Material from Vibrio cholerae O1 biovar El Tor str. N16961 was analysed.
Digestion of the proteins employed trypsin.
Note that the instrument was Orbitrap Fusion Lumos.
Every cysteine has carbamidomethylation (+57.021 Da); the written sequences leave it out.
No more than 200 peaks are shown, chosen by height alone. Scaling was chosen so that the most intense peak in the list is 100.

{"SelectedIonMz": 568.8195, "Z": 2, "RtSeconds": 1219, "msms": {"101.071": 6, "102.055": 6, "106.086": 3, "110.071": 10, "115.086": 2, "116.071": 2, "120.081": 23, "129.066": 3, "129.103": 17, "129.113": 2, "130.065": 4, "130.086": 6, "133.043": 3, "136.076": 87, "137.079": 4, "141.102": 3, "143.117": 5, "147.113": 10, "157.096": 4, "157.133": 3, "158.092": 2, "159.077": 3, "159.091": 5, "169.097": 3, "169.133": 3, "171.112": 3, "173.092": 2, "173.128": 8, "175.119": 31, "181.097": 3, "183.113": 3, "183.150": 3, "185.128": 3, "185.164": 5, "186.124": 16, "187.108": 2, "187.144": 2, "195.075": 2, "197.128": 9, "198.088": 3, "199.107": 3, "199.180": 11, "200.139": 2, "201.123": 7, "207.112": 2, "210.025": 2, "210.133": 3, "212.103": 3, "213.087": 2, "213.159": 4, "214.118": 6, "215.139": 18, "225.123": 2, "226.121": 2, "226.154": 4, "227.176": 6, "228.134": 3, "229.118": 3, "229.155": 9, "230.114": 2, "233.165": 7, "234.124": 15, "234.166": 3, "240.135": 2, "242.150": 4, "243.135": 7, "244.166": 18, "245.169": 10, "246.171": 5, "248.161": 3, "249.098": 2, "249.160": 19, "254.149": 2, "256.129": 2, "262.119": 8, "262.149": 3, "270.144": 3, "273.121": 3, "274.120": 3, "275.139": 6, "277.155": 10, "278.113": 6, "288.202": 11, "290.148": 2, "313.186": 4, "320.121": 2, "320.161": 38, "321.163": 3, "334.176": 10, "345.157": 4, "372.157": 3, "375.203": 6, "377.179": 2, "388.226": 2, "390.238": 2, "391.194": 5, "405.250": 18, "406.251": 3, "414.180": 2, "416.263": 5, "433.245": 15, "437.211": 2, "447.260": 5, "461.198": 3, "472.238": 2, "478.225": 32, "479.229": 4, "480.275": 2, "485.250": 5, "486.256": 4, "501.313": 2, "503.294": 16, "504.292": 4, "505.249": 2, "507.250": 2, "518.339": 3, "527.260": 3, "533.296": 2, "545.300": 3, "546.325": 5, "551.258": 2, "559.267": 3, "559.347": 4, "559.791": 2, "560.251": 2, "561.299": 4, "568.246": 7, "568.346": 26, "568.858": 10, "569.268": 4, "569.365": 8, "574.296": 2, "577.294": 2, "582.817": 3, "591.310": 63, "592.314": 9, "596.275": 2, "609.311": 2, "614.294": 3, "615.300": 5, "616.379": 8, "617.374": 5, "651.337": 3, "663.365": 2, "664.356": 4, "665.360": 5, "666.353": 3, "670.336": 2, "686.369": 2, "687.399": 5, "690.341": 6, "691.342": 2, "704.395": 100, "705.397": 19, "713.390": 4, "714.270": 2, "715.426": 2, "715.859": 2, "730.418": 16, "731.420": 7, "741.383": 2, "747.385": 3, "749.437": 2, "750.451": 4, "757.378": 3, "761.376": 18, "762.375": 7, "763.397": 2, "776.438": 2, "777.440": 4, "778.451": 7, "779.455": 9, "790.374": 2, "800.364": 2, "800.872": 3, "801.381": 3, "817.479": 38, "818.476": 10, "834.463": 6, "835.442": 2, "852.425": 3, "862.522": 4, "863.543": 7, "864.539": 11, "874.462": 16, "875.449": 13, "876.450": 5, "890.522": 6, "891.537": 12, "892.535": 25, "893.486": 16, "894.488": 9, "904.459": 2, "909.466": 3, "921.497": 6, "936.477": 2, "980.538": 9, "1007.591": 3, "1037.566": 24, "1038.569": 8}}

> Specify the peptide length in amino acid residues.
10 residues.

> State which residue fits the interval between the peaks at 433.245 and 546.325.
The difference is 113.080, which corresponds to leucine or isoleucine (L/I), residue mass 113.084.

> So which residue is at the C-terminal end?
R, that is, arginine.

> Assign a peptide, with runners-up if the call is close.
VGYIIISTDR, probability 0.99

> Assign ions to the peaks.
a2 (129.103), R immonium (129.113), Y immonium (136.076), Y immonium 13C (137.079), b2 (157.096), y1-NH3 (158.092), internal-IS-CO (173.128), y1 (175.119), internal-IS-H2O (183.113), internal-II-CO (199.180), internal-IS (201.123), internal-II (227.176), internal-YI-CO (249.160), y2-NH3 (273.121), internal-YI (277.155), y2 (290.148), b3 (320.161), b3 13C (321.163), internal-GYI (334.176), internal-YII (390.238), y3 (391.194), a4 (405.250), a4 13C (406.251), b4 (433.245), internal-GYII (447.260), y4-NH3 (461.198), y4 (478.225), y4 13C (479.229), b5 (546.325), y5 (591.310), y5 13C (592.314), y6 (704.395), y6 13C (705.397), y7 (817.479), y7 13C (818.476), y8 (980.538), y9 (1037.566), y9 13C (1038.569)

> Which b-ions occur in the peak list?
b2, b3, b4 and b5.